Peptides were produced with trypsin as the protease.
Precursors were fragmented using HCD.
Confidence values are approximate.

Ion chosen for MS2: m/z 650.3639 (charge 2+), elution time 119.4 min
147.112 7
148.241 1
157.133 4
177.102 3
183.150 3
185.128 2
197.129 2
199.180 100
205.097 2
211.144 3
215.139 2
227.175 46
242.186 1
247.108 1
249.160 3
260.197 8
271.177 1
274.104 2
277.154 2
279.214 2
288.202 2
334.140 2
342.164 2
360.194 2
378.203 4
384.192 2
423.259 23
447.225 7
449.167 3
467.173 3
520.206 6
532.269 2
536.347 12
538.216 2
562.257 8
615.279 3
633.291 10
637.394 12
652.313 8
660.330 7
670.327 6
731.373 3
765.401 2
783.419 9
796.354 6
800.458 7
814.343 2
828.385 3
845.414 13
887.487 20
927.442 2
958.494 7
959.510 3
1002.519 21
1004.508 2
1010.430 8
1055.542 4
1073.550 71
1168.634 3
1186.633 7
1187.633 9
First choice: LLADSYTLYLK - 0.99
PTMs: none | Calculated mass: 1298.7122 Da | Error: +0.8 ppm | Order not fixed by the main ion series: none
Assigned peaks:
147.112 7 y_1
148.241 1 n/a
157.133 4 int(LA-CO)
177.102 3 n/a
183.150 3 n/a
185.128 2 int(LA)
197.129 2 int(TL-H2O)
199.180 100 a_2
205.097 2 n/a
211.144 3 n/a
215.139 2 int(TL)
227.175 46 b_2
242.186 1 y_2-H2O
247.108 1 n/a
249.160 3 int(LY-CO)
260.197 8 y_2
271.177 1 n/a
274.104 2 int(ADS)
277.154 2 int(LY)
279.214 2 n/a
288.202 2 n/a
334.140 2 n/a
342.164 2 n/a
360.194 2 int(YTL-H2O)
378.203 4 int(YTL)
384.192 2 n/a
423.259 23 y_3
447.225 7 n/a
449.167 3 n/a
467.173 3 n/a
520.206 6 n/a
532.269 2 n/a
536.347 12 y_4
538.216 2 n/a
562.257 8 n/a
615.279 3 n/a
633.291 10 n/a
637.394 12 y_5
652.313 8 n/a
660.330 7 n/a
670.327 6 n/a
731.373 3 n/a
765.401 2 n/a
783.419 9 y_6-NH3
796.354 6 n/a
800.458 7 y_6
814.343 2 n/a
828.385 3 n/a
845.414 13 n/a
887.487 20 y_7
927.442 2 n/a
958.494 7 n/a
959.510 3 n/a
1002.519 21 y_8
1004.508 2 n/a
1010.430 8 n/a
1055.542 4 y_9-H2O
1073.550 71 y_9
1168.634 3 y_10-H2O
1186.633 7 y_10
1187.633 9 y_10 M+1
Probably mixed in: FGHQSLIPLLNAQDELR, charge 3, m/z 651.02; its peaks: b_2 205.097, y_2 288.202, y_4 532.269, y_5 660.330, b_6 670.327, y_6 731.373, y_7 845.414, y_8 958.494